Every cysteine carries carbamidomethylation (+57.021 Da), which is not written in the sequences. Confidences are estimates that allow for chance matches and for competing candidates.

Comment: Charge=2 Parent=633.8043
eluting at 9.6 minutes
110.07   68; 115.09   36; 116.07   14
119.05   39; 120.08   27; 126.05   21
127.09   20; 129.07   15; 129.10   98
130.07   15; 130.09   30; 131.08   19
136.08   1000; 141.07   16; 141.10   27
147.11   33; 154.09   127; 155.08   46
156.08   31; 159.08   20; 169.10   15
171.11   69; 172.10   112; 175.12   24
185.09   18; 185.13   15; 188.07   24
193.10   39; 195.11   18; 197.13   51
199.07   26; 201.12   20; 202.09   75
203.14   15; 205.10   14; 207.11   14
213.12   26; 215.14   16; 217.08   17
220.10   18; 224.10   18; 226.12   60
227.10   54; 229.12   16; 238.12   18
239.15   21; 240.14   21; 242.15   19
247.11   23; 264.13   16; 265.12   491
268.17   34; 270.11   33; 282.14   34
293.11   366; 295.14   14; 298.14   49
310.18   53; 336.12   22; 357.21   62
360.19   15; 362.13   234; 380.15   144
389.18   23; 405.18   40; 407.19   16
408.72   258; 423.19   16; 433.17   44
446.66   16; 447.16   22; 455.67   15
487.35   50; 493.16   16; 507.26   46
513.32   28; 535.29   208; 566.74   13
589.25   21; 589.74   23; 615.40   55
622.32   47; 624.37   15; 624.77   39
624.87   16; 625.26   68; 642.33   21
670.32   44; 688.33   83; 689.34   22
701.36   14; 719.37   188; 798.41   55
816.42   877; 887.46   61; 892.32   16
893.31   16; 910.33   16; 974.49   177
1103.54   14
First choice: YESAPPSPQYK (99%)
Mods: none | Formula: C58H83N13O19 | Mass error: +1.0 ppm | Intensity explained: 70% | Cleavages seen: 9 of 10 | Organism: Homo sapiens | Observed mass: 1265.594 Da | Residues whose order the peaks leave open: P8-Q9
Peak identities: y1-18 at 129.10, y1-17 at 130.09, int. SA-28 at 131.08, Y immonium at 136.08, int. SA-18 at 141.07, int. AP-28 at 141.10, y1 at 147.11, int. SA at 159.08, int. AP at 169.10, int. PS at 185.09, int. PP at 195.11, int. ES-18 at 199.07, int. ES at 217.08, int. PQ at 226.12, int. PPS-18 at 264.13, a2 at 265.12, int. PPS at 282.14, b2 at 293.11, y2 at 310.18, y6(2+) at 360.19, b3-18 at 362.13, b3 at 380.15, int. PQY at 389.18, y7(2+) at 408.72, b4-18 at 433.17, int. PPSPQ at 507.26, y4 at 535.29, y5 at 622.32, int. PPSPQY at 670.32, y6-18 at 701.36, y6 at 719.37, y7-18 at 798.41, y7 at 816.42, y8 at 887.46, y9 at 974.49, y10 at 1103.54

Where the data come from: The analysed material came from Homo sapiens. Sample details: material: sweat. Note that fragmentation was by HCD.